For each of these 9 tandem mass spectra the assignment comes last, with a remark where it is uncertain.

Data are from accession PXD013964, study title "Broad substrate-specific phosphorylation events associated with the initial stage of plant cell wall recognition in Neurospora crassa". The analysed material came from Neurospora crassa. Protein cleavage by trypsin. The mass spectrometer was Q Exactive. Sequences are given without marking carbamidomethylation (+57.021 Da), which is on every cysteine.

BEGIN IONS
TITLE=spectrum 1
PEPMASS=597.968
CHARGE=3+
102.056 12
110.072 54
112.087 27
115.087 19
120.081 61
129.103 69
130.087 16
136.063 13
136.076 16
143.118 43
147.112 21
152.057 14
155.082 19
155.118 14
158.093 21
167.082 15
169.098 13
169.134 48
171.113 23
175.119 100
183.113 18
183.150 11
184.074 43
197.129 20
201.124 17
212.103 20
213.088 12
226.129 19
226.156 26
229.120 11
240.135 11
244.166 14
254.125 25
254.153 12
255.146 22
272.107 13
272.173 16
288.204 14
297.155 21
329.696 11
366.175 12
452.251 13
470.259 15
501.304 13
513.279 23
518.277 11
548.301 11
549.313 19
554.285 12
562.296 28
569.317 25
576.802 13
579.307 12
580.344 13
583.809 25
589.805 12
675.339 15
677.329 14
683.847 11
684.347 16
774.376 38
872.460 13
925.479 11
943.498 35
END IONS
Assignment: GILGVAT(ph)PNLPDTTGQR picked at isotope +2
Confidence: likely
Labelled peaks: Imm-R-NH3 at 112.087; a2 at 143.118; y1-NH3 at 158.093; b2 at 171.113; y1 at 175.119; y5 at 562.296; y6 at 677.329; y7 at 774.376

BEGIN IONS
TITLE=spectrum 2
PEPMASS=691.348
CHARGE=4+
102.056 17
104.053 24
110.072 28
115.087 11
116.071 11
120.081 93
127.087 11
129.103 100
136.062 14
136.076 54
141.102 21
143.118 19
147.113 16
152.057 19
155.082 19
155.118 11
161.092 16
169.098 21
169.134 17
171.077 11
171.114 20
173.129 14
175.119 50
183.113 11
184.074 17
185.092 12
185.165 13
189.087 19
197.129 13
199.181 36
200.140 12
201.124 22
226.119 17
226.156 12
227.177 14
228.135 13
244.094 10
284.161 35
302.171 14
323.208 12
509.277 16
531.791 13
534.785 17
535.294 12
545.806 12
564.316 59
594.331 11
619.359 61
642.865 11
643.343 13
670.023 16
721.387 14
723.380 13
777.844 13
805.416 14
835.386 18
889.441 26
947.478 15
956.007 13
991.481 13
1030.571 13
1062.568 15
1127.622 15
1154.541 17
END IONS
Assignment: TSLVTPGPPGRFPS(ph)PQPNKFSQSVR picked at isotope +1
Confidence: likely
Not ruled out: TSLVT(ph)PGPPGRFPSPQPNKFSQSVR picked at isotope +1 (long shot)
Positional isomers that this scan does not fully resolve.
Labelled peaks, assuming the first: Imm-F at 120.081; a2 at 161.092; b2-H2O at 171.077; y1 at 175.119; b2 at 189.087; b3-H2O at 284.161; b3 at 302.171; y9++ at 531.791; y6 at 723.380; y17-H3PO4++ at 956.007; y9 at 1062.568

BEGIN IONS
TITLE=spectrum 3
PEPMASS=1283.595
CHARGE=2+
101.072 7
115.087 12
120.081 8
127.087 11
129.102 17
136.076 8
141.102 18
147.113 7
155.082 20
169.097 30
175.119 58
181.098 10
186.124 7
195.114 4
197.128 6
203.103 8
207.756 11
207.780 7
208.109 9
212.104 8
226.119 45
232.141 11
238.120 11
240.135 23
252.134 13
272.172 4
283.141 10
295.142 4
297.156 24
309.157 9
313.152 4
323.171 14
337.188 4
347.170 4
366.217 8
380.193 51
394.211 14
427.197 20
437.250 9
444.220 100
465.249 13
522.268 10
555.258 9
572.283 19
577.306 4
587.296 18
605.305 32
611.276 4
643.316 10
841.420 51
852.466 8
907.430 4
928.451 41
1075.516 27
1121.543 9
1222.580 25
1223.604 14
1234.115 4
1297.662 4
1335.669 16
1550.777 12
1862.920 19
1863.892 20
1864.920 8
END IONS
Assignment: GPAPAAGT(ph)PSQSQLFFSPTAQPGDR picked at isotope +1
Confidence: near certain
Modified residues: phosphorylation on T8
Calculated mass: 2564.1697 Da
Explained intensity: 72%
Bond coverage: 18 of 24
Order not shown by the fragments: G1-P2, P9-Q11, S12-Q13, P18-T19, G23-D24
Labelled peaks: Imm-Q at 101.072; Imm-F at 120.081; a2 at 127.087; PA-CO internal at 141.102; b2 at 155.082; PA internal at 169.097; y1 at 175.119; b3-H2O at 208.109; b3 at 226.119; APA internal at 240.135; QPG internal at 283.141; PSQ-H2O internal at 295.142; AQP internal at 297.156; PSQ internal at 313.152; b4 at 323.171; PAPA internal at 337.188; y3 at 347.170; a5 at 366.217; b5 at 394.211; y4-NH3 at 427.197; a6 at 437.250; y4 at 444.220; b6 at 465.249; b7 at 522.268; y5-NH3 at 555.258; y5 at 572.283; b8-H3PO4 at 605.305; y6 at 643.316; y8 at 841.420; y9 at 928.451; y10 at 1075.516; y22-H3PO4++ at 1121.543; y11 at 1222.580; parent-H3PO4++ at 1234.115; y12 at 1335.669; y14 at 1550.777; y17 at 1862.920

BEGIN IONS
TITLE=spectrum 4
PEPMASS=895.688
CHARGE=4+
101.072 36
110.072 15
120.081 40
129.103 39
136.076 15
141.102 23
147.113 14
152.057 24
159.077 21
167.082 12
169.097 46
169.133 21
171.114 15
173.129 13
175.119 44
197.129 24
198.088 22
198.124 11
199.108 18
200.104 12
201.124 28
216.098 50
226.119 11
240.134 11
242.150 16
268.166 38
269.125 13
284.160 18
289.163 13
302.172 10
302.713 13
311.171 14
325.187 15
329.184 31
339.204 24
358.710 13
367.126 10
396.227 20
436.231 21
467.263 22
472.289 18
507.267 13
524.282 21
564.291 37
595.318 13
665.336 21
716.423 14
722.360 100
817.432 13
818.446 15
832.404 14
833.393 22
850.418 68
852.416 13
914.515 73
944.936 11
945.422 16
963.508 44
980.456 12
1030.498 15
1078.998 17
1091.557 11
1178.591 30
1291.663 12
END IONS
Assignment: APVAGAGASGASDGT(ph)PRLSGGAAQSLLSQLQGTGAFNR picked at isotope +1
Confidence: toss-up
Not ruled out: APVAGAGASGAS(ph)DGTPRLSGGAAQSLLSQLQGTGAFNR picked at isotope +1 (long shot); APVAGAGASGASDGTPRLS(ph)GGAAQSLLSQLQGTGAFNR picked at isotope +1 (long shot); APVAGAGAS(ph)GASDGTPRLSGGAAQSLLSQLQGTGAFNR picked at isotope +1 (long shot)
Positional isomers that this scan does not fully resolve.
Labelled peaks, assuming the first: Imm-Q at 101.072; Imm-F at 120.081; a2 at 141.102; AS internal at 159.077; b2 at 169.097; PV-CO internal at 169.133; VA internal at 171.114; LS-CO internal at 173.129; y1 at 175.119; PV internal at 197.129; QS-H2O internal at 198.088; AQ internal at 200.104; LS internal at 201.124; QS internal at 216.098; QL internal at 242.150; b3 at 268.166; y2 at 289.163; QSL-H2O internal at 311.171; PVAG internal at 325.187; QSL internal at 329.184; b4 at 339.204; b5 at 396.227; y3 at 436.231; b6 at 467.263; y4 at 507.267; b7 at 524.282; y5 at 564.291; b8 at 595.318; y6 at 665.336; y7 at 722.360; y8-H2O at 832.404; y8-NH3 at 833.393; y8 at 850.418; b22++ at 944.936; y9 at 963.508; b23++ at 980.456; b25-H2O++ at 1078.998; y10 at 1091.557; y11 at 1178.591; y12 at 1291.663

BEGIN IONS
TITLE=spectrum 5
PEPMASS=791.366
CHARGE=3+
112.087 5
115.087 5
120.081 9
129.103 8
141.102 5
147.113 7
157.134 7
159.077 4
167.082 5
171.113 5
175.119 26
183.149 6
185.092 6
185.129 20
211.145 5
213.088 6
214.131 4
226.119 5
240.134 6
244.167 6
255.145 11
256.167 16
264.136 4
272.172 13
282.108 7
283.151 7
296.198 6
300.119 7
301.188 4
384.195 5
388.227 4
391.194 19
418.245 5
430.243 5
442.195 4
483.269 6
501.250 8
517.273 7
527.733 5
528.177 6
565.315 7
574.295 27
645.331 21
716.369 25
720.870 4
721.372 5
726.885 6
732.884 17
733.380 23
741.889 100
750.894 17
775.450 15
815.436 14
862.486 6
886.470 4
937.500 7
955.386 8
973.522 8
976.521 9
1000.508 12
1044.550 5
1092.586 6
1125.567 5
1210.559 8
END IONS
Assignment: SGESVGTGEVPDS(ph)LNSPIYQVR picked at isotope +1
Confidence: toss-up
Not ruled out: SGES(ph)VGTGEVPDSLNSPIYQVR picked at isotope +1 (long shot); S(ph)GESVGTGEVPDSLNSPIYQVR picked at isotope +1 (long shot); SGESVGT(ph)GEVPDSLNSPIYQVR picked at isotope +1 (long shot)
Positional isomers that this scan does not fully resolve.
Labelled peaks, assuming the first: Imm-R-NH3 at 112.087; y1 at 175.119; y6++ at 388.227; b5-H2O at 442.195; y4 at 565.315; y6 at 775.450; y7 at 862.486; y8 at 976.521; y19-H3PO4++ at 1000.508

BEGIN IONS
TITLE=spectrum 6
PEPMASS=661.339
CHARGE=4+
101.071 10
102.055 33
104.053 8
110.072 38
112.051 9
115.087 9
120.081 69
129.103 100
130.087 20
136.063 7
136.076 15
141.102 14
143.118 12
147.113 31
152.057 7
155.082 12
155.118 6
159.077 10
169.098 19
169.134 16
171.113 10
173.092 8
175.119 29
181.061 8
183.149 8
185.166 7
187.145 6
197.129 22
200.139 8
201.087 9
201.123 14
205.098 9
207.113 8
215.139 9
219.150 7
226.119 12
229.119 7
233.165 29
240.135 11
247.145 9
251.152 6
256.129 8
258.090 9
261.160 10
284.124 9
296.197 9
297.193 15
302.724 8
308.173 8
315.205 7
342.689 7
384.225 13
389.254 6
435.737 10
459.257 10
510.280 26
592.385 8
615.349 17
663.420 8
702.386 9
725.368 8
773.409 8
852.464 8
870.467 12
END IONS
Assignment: KTAT(ph)PAEEAEPAKPVVAPASPENKK picked at isotope +2
Confidence: likely
Not ruled out: KT(ph)ATPAEEAEPAKPVVAPASPENKK picked at isotope +2 (long shot)
Positional isomers that this scan does not fully resolve.
Labelled peaks, assuming the first: Imm-E at 102.055; y1-H2O at 129.103; y1-NH3 at 130.087; y1 at 147.113; y5++ at 308.173; y6-H2O++ at 342.689; b4-H3PO4 at 384.225; y3 at 389.254; y8++ at 435.737; y5 at 615.349; y6 at 702.386; y7 at 773.409; y8-H2O at 852.464; y8 at 870.467

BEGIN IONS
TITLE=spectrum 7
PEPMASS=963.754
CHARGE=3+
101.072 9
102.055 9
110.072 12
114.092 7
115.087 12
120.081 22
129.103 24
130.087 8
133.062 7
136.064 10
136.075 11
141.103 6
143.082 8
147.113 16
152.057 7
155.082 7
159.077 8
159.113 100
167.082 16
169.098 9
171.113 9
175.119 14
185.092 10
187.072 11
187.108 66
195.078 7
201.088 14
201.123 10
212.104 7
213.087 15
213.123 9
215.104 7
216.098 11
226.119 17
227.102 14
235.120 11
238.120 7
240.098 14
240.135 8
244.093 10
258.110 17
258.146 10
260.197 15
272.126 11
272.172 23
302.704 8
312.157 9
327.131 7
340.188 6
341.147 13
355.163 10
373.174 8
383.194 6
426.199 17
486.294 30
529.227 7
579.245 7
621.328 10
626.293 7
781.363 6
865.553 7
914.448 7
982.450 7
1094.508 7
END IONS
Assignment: SDSETTGATGGMASSGGYPETM(ox)QSGPPRR picked at isotope +1
Confidence: long shot
Not ruled out: M(ox)GS(ph)ITAFGATSNSPGTAFGNAASNSFGGGR picked at isotope +1 (long shot); M(ox)GSIT(ph)AFGATSNSPGTAFGNAASNSFGGGR picked at isotope +1 (long shot); M(ox)GSITAFGATSNS(ph)PGTAFGNAASNSFGGGR picked at isotope +1 (long shot)
Labelled peaks, assuming the first: Imm-Q at 101.072; Imm-E at 102.055; Imm-Y at 136.075; y1 at 175.119; y19-H2O++ at 982.450

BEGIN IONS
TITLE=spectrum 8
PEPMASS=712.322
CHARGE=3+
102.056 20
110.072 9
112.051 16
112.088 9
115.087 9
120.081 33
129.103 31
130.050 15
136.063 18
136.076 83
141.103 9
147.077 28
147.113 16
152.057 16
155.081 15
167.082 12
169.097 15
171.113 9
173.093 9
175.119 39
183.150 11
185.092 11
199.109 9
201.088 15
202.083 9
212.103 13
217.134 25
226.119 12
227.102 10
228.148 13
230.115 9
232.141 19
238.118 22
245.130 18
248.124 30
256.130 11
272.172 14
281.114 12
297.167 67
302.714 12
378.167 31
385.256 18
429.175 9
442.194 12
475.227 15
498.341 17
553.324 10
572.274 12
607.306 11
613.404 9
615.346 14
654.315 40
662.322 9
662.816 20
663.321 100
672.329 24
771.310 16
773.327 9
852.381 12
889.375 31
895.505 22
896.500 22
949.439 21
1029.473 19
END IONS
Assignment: TGSAT(ph)PLGSVAYPGGMSGGTGTK picked at isotope +1
Confidence: long shot
Not ruled out: T(ph)GSATPLGSVAYPGGMSGGTGTK picked at isotope +1 (long shot); TGS(ph)ATPLGSVAYPGGMSGGTGTK picked at isotope +1 (long shot)
Positional isomers that this scan does not fully resolve.
Labelled peaks, assuming the first: y1-H2O at 129.103; Imm-Y at 136.076; y1 at 147.113; y11++ at 475.227; y7 at 607.306; y10 at 852.381; y11 at 949.439

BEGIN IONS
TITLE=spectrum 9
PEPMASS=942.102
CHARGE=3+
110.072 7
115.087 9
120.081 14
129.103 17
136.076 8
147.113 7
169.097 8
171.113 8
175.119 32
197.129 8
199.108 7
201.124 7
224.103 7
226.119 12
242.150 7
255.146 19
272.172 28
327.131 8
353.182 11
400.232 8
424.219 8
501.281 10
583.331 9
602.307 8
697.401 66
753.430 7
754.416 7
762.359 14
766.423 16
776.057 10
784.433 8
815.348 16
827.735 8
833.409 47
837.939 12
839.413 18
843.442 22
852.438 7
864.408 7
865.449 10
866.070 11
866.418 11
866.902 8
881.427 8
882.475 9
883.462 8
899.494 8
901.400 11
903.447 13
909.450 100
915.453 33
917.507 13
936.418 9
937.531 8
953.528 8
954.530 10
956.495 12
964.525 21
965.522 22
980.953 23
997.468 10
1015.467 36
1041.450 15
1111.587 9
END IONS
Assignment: IDGDREEPETRPQPPQDS(ph)PVTQPR
Confidence: very likely
Modified residues: phosphorylation on S18
Calculated mass: 2823.2825 Da
Explained intensity: 50%
Bond coverage: 10 of 23
Order not shown by the fragments: I1-D2, G3-E7, P8-E9, T10-Q13, P14-D17, P19-V20
Labelled peaks: y1 at 175.119; PV internal at 197.129; a2 at 201.124; PQ internal at 226.119; y2-NH3 at 255.146; y2 at 272.172; y3 at 400.232; y4 at 501.281; y11-H3PO4++ at 602.307; y6 at 697.401; b13++ at 762.359; y7-H3PO4 at 766.423; b7 at 815.348; y15-H3PO4++ at 843.442; y7 at 864.408; y22+++ at 866.070; parent-H3PO4+++ at 909.450; parent-NH3+++ at 936.418; y17-H3PO4++ at 956.495; b17++ at 980.953; b18-H3PO4++ at 1015.467; b9 at 1041.450